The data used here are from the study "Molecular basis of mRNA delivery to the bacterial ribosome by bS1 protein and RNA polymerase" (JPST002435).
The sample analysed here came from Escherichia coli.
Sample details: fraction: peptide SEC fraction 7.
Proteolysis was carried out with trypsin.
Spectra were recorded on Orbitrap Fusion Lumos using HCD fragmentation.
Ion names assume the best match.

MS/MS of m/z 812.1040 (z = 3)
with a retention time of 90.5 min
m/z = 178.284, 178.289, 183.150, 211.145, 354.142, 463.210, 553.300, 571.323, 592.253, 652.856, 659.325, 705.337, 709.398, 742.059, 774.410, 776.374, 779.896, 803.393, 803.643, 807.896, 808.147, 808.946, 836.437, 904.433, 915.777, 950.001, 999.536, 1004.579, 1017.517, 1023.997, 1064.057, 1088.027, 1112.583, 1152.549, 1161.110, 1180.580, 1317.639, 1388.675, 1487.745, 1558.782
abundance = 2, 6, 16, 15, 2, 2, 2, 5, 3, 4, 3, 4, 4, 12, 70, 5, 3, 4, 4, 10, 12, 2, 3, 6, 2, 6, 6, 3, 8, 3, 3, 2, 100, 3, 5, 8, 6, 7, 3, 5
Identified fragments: y3 +C[Carbamidomethyl]QR (463.210), y4 +E (592.253), y5 +L (705.337), y6 +A (776.374), y7 +Q (904.433), y8 +L (1017.517), y9 +Y (1180.580), y10 +H (1317.639), y10²⁺ (659.325), y11 +A (1388.675), y12 +V (1487.745), y13 +A (1558.782), y13²⁺ (779.896), y14²⁺ +I (836.437), y16²⁺ +NL (950.001), y17²⁺ +V (999.536), y18²⁺ +E (1064.057), y19²⁺ +P (1112.583), y19³⁺ (742.059), y20²⁺ +P (1161.110), y20³⁺ (774.410), b2 +LP (211.145), b13²⁺ (709.398), a2 (183.150), internal PEVNL (553.300)
Best hit: LPPEVNLIAVAHYLQALEC[Carbamidomethyl]QR (confidence 0.99)
PTMs: carbamidomethylation on C19 | Molecular formula: C109H176N30O31S | Monoisotopic mass: 2433.2839 Da | Mass error: +2.6 ppm | Bond coverage: 17 of 20 | From protein: Hydrogenase-2 large chain (hybC, P0ACE1) | Organism: Escherichia coli | Order not fixed by the main ion series: N6-L7, C19-R21